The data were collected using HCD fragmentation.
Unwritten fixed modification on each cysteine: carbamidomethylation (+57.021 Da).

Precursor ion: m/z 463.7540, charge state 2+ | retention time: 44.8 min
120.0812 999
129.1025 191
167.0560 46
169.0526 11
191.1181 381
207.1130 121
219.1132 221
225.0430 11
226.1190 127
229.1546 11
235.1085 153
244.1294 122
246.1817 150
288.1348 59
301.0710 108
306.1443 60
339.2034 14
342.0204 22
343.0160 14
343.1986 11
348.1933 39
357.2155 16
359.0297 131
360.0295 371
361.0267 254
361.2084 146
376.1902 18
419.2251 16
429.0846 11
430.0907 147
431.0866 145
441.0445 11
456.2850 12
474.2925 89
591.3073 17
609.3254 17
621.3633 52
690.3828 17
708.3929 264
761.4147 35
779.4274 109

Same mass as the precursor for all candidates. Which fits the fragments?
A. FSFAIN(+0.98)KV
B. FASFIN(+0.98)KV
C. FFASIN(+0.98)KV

Candidate B, FASFIN(+0.98)KV.

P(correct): 0.99
What each peak is:
120.0812: immonium F
191.1181: a(2)
207.1130: int. SF-CO
219.1132: b(2)
229.1546: y(2)-NH3
235.1085: int. SF
244.1294: int. N(+0.98)K
246.1817: y(2)
288.1348: b(3)-H2O
306.1443: b(3)
343.1986: y(3)-H2O
348.1933: int. SFI
357.2155: int. IN(+0.98)K
361.2084: y(3)
376.1902: int. FIN(+0.98)
456.2850: y(4)-H2O
474.2925: y(4)
621.3633: y(5)
690.3828: y(6)-H2O
708.3929: y(6)
761.4147: y(7)-H2O
779.4274: y(7)